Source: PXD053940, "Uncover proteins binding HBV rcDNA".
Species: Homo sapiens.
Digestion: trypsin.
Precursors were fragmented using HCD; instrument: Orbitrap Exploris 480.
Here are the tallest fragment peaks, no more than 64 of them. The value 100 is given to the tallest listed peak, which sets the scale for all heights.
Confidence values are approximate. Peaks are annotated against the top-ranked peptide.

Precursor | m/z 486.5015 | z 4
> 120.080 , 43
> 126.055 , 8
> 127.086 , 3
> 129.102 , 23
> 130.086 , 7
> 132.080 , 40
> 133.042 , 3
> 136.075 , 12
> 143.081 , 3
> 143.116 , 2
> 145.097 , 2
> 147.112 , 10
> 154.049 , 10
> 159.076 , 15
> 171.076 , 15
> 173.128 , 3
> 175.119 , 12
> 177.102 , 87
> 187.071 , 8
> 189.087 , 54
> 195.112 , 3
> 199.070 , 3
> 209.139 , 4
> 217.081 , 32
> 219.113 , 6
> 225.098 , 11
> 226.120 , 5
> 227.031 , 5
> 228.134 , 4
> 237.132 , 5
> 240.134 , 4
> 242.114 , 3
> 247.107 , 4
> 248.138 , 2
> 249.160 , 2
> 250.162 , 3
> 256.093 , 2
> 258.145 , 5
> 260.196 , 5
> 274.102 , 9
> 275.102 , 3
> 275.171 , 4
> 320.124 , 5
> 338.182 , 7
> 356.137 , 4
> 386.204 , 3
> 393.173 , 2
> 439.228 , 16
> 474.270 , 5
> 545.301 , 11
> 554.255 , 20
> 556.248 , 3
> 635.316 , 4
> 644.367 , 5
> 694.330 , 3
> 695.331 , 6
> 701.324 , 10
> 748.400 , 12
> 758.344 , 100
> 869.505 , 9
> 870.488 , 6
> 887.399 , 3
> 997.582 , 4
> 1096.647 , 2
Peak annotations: y1 at 147.112, y2 at 275.171, y4 at 474.270, y5 at 545.301, y6 at 644.367, y9 at 997.582, y10 at 1096.647, b2 at 320.124, y1-H2O at 129.102, y1-NH3 at 130.086, y2-NH3 at 258.145, y3-NH3 at 386.204, a1 at 177.102, int. SMH at 356.137, immonium F at 120.080
Peptide: (cam)-FDATSMHVKPQVAAQQK, probability 0.70
Precursor neutral mass: 1941.977 Da